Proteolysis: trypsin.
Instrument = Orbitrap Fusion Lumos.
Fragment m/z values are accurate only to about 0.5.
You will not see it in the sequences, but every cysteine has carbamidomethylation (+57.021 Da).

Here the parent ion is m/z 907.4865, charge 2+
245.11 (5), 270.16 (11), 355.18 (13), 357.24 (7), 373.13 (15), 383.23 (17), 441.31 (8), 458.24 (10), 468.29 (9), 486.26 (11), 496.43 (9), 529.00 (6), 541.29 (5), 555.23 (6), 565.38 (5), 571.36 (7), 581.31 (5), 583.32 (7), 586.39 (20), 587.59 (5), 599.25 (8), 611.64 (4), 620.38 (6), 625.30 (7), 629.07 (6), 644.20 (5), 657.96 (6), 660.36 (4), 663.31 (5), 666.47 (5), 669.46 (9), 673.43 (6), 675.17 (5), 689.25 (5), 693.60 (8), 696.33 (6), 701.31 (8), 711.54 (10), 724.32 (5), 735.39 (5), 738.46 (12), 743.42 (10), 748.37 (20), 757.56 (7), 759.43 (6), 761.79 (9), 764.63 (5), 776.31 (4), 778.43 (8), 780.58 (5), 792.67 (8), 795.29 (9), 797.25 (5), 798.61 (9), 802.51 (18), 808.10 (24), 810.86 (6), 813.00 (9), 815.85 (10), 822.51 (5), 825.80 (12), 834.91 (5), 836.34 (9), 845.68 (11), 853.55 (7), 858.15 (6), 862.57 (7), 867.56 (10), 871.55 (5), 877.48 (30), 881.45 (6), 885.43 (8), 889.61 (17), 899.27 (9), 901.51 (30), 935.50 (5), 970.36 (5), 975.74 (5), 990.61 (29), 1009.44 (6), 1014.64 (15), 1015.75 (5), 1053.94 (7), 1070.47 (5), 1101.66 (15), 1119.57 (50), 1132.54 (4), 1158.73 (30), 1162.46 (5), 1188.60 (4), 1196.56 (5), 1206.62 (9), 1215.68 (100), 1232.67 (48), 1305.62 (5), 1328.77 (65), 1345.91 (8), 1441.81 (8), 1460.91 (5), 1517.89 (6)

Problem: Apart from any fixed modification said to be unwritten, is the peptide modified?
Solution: No, there is none to report.

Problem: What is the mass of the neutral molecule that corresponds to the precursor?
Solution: Take the m/z, subtract 1.00728, multiply what remains by 2, and you get 1812.958 Da.

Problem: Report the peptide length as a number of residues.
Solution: Peptide length = 19 residues.

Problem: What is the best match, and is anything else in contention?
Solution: AGDEIIGGSIVTDGAALVR
Certainty: 0.99
Other candidates: none found

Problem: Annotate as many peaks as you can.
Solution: 1215.68 y13, 1328.77 y14, 1158.73 y12, 901.51 y9, 586.39 y6, 802.51 y8, 373.13 b4, 1014.64 y10, 1101.66 y11, 355.18 b4-18, 486.26 b5, 458.24 y4 or a5, 468.29 b5-18, 441.31 y4-17, 701.31 y7, 1441.81 y15, 599.25 b6, 571.36 a6, 581.31 b6-18, 1015.75 y10 isotope, 587.59 y6 isotope

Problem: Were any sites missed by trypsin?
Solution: None.

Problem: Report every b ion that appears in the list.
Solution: b4, b5 and b6.